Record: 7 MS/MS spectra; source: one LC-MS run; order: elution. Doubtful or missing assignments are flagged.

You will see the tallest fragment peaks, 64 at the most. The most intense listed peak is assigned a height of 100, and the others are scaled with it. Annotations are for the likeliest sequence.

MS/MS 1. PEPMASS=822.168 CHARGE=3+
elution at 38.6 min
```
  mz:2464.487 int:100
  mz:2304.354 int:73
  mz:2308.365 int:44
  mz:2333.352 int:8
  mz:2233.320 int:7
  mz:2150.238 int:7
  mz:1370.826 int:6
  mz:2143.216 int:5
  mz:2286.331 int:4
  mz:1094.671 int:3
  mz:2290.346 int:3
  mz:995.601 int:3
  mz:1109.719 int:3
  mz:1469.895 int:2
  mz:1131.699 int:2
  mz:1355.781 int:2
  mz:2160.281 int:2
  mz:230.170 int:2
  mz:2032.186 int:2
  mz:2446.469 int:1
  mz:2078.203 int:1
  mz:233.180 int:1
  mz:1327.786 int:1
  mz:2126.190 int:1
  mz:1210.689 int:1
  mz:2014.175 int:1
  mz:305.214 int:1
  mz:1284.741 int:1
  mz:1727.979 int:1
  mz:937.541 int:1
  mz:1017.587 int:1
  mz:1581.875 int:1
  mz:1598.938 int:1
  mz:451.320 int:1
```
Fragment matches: none
Leading candidate: unassigned
Neutral mass: 2463.482 Da

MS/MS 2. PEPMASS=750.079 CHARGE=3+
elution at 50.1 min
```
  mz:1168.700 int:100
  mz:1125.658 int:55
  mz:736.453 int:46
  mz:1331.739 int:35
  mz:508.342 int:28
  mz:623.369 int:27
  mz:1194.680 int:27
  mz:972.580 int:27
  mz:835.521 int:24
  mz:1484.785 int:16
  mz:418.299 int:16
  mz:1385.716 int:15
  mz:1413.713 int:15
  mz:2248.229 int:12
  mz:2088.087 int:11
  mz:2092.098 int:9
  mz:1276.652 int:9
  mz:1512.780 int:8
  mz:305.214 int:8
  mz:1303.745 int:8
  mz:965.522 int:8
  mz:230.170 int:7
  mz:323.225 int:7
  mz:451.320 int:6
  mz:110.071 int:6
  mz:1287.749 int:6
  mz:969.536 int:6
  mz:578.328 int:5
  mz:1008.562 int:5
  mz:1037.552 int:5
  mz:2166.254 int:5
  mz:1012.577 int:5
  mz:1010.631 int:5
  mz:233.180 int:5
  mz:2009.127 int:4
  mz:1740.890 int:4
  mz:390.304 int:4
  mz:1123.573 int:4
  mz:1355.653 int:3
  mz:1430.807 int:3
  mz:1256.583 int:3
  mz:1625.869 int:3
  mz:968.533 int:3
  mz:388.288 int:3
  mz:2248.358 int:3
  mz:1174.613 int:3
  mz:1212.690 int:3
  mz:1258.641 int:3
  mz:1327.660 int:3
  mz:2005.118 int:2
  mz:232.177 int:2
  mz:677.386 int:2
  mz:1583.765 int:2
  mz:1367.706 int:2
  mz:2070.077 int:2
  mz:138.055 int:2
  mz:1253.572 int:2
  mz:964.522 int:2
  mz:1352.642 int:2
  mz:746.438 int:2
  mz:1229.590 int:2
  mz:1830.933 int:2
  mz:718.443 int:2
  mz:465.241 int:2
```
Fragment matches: [(451.320, "y1 +K[TMTpro]"), (508.342, "y2 +G"), (623.369, "y3 +D"), (736.453, "y4 +I"), (835.521, "y5 +V"), (972.580, "y6 +H"), (1123.573, "y7 +C[Trioxidation]"), (1830.933, "y10 +C[Carbamidomethyl]K[TMTpro]D"), (418.299, "b1 +[TMTpro]-L"), (578.328, "b2 +C[Carbamidomethyl]"), (1010.631, "b3 +K[TMTpro]"), (1125.658, "b4 +D"), (1276.652, "b5 +C[Trioxidation]"), (1413.713, "b6 +H"), (1512.780, "b7 +V"), (1625.869, "b8 +I"), (1740.890, "b9 +D"), (718.443, "y4-H2O"), (1258.641, "b5-H2O"), (390.304, "a1"), (1385.716, "a6"), (1484.785, "a7"), (2248.229, "parent"), (110.071, "imm(H)"), (305.214, "whole tag")]
Leading candidate: [TMTpro]-LC[Carbamidomethyl]K[TMTpro]DC[Trioxidation]HVIDGK[TMTpro] 0.90
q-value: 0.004 | Protein match: Tubulin polymerization-promoting protein (Tppp, D3ZQL7) | Neutral mass: 2247.215 Da | Residues the ladder does not order: none

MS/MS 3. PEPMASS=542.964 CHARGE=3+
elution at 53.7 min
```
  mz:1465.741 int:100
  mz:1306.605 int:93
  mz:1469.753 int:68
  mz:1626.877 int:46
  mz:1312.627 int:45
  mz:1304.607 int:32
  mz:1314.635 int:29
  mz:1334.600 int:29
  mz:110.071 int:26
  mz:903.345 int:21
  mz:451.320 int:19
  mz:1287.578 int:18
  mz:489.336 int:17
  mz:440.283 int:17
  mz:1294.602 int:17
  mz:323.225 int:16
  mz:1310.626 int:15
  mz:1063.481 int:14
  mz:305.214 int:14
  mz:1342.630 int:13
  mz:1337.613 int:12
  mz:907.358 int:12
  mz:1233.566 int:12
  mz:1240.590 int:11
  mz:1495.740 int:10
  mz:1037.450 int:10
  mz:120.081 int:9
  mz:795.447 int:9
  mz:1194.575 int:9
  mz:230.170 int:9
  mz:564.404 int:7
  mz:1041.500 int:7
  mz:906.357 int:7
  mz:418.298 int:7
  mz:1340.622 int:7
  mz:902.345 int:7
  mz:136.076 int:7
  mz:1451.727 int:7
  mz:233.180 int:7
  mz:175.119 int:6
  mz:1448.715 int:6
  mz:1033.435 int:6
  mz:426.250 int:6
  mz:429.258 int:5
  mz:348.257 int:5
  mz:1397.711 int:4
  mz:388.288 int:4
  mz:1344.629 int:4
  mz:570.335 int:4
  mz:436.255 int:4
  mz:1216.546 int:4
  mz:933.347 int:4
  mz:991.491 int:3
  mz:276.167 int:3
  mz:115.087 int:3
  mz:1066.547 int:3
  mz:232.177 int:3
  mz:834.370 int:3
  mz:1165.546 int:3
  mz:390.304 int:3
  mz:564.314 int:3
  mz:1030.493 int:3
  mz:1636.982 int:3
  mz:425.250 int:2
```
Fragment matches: [(451.320, "y1 +K[TMTpro]"), (564.404, "y2 +I"), (436.255, "b1 +[TMTpro]-M"), (564.314, "b2 +Q"), (1063.481, "b6"), (1626.877, "parent"), (136.076, "imm(Y)"), (305.214, "whole tag")]
Leading candidate: [TMTpro]-MQAYQDIK[TMTpro], carrying a sodium ion in place of a proton (+21.982 Da) at an undetermined site 0.40
Neutral mass: 1625.870 Da

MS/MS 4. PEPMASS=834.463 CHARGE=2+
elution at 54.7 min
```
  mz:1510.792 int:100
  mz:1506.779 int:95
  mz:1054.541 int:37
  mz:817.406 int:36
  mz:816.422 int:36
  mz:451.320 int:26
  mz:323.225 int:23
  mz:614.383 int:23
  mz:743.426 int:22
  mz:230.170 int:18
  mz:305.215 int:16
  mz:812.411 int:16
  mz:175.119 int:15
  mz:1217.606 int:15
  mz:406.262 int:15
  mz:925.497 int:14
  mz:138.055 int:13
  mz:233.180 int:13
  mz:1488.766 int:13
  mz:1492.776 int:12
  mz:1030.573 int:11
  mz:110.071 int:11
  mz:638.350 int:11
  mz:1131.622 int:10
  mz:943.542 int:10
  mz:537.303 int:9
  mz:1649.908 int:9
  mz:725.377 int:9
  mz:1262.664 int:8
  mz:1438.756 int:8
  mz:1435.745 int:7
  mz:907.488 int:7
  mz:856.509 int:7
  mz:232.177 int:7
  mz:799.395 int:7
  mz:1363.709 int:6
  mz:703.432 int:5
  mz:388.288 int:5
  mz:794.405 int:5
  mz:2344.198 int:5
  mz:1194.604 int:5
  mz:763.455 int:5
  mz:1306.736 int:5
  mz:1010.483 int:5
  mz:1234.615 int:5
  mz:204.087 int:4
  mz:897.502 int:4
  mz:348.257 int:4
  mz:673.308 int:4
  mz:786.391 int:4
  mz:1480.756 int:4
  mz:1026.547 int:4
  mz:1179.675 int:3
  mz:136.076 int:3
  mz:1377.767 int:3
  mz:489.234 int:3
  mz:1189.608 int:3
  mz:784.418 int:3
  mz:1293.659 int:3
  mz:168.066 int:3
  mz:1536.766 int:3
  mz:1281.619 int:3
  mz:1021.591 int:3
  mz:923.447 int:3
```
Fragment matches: [(451.320, "y1 +K[TMTpro]"), (614.383, "y2 +Y"), (743.426, "y3 +E"), (856.509, "y4 +L"), (943.542, "y5 +S"), (1030.573, "y6 +S"), (1131.622, "y7 +T"), (1262.664, "y8 +M"), (406.262, "b1 +[TMTpro]-T"), (537.303, "b2 +M"), (638.350, "b3 +T"), (725.377, "b4 +S"), (812.411, "b5 +S"), (925.497, "b6 +L"), (1054.541, "b7 +E"), (1217.606, "b8 +Y"), (794.405, "b5-H2O"), (907.488, "b6-H2O"), (784.418, "a5"), (897.502, "a6"), (1026.547, "a7"), (1189.608, "a8"), (136.076, "imm(Y)"), (305.215, "whole tag")]
Leading candidate: [TMTpro]-TMTSSLEYK[TMTpro] 0.99
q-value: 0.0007 | Protein match: CD166 antigen (Alcam, O35112) | Neutral mass: 1666.911 Da | Residues the ladder does not order: none

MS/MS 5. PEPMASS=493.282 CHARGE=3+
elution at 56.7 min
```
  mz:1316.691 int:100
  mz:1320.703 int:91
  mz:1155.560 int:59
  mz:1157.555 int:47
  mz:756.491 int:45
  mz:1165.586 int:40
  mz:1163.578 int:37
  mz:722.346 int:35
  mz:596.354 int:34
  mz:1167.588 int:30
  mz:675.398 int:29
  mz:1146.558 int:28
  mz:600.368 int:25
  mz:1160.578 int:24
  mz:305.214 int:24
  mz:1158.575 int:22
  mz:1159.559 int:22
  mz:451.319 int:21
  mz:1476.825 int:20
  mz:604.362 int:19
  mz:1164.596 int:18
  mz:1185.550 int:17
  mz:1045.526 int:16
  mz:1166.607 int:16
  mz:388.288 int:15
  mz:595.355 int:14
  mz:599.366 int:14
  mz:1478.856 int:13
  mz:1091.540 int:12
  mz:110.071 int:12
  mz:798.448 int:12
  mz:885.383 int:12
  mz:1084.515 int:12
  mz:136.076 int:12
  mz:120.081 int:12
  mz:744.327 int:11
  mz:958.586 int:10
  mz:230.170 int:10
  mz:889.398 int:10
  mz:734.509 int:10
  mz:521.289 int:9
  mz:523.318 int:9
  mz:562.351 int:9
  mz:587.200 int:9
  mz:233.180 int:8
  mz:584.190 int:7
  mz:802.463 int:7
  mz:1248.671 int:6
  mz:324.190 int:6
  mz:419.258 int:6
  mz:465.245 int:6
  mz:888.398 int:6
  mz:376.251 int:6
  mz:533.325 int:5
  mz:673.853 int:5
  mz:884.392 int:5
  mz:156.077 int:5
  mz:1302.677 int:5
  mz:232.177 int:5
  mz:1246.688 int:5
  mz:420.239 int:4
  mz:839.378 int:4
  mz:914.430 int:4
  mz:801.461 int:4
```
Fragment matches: [(451.319, "y1 +K[TMTpro]"), (734.509, "y4 +LGL"), (465.245, "b1 +[TMTpro]-C[Carbamidomethyl]"), (744.327, "b4 +AAD[Cation:Na]"), (914.430, "b6 +LG"), (305.214, "whole tag")]
Leading candidate: [TMTpro]-C[Carbamidomethyl]AADLGLK[TMTpro] with a sodium ion in place of a proton (+21.982 Da); the site is not settled 0.40
Neutral mass: 1476.824 Da

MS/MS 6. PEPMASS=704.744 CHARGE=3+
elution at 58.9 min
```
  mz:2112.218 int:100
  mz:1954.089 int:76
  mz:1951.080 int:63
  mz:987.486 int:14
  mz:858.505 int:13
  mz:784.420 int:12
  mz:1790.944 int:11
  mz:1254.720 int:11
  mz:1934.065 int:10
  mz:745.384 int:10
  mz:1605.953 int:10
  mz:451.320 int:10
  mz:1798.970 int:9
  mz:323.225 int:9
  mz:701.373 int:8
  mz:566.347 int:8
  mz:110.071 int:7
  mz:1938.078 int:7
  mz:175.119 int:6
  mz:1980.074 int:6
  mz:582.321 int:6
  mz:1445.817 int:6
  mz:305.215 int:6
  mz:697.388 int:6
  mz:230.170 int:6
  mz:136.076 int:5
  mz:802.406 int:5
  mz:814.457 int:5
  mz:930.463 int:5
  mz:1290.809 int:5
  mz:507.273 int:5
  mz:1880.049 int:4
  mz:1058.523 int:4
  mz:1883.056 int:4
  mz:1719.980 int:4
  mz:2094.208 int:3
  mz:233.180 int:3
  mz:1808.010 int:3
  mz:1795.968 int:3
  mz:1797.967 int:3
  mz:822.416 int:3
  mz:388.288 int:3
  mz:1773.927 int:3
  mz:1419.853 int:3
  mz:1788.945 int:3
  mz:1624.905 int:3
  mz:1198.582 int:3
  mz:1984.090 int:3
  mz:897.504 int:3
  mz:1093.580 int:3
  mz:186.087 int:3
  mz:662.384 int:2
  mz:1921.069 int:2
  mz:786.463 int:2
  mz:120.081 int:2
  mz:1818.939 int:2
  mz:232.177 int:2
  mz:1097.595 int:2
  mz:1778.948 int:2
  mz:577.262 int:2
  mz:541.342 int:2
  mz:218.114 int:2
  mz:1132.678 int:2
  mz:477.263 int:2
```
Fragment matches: [(175.119, "y1 +R"), (662.384, "y6"), (858.505, "y8 +PV"), (1290.809, "y9 +K[TMTpro]"), (1419.853, "y10 +E"), (1605.953, "y12 +SV"), (507.273, "b2 +[TMTpro]-SN[Deamidated]"), (822.416, "b5 +SVE"), (1254.720, "b6 +K[TMTpro]"), (1624.905, "b10"), (1719.980, "b11-H2O"), (1921.069, "b13-NH3"), (2112.218, "parent"), (305.215, "whole tag")]
Leading candidate: [TMTpro]-SN[Deamidated]SVEK[TMTpro]PVSSLLSR 0.80
Neutral mass: 2111.210 Da

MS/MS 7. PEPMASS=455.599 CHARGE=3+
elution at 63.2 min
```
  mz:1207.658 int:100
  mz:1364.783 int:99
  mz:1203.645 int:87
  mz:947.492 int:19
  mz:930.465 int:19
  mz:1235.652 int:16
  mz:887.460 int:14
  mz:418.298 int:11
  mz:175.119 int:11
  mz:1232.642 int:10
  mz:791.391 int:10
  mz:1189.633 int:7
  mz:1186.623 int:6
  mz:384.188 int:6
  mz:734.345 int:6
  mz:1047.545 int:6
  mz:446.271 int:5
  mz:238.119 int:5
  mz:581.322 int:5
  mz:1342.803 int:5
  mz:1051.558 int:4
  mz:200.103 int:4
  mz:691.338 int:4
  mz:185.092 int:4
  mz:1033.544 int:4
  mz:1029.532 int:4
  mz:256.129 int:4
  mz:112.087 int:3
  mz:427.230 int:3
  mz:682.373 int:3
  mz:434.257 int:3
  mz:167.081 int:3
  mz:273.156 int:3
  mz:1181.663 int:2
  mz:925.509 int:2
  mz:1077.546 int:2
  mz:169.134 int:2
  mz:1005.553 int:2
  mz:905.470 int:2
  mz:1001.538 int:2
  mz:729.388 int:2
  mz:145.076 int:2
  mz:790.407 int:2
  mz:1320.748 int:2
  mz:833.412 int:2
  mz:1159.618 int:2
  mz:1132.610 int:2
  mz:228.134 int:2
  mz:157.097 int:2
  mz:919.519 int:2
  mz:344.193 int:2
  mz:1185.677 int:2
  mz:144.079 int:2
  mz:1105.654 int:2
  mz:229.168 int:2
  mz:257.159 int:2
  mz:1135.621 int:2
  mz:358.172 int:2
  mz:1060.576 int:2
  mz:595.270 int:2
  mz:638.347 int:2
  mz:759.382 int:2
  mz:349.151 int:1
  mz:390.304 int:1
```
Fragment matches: none
Leading candidate: not identified
Neutral mass: 1363.775 Da

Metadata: The sample was obtained from Rattus norvegicus. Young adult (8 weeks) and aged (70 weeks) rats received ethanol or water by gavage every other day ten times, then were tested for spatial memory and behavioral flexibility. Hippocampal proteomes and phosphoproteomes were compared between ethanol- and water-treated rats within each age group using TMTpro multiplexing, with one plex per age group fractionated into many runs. Sample details: material: hippocampus; time: aged (70 weeks old at start); tmt mix: ethanol gavage and water gavage rats; fraction: 6. The peptides come from proteins digested with trypsin. The instrument in this experiment was Q Exactive HF.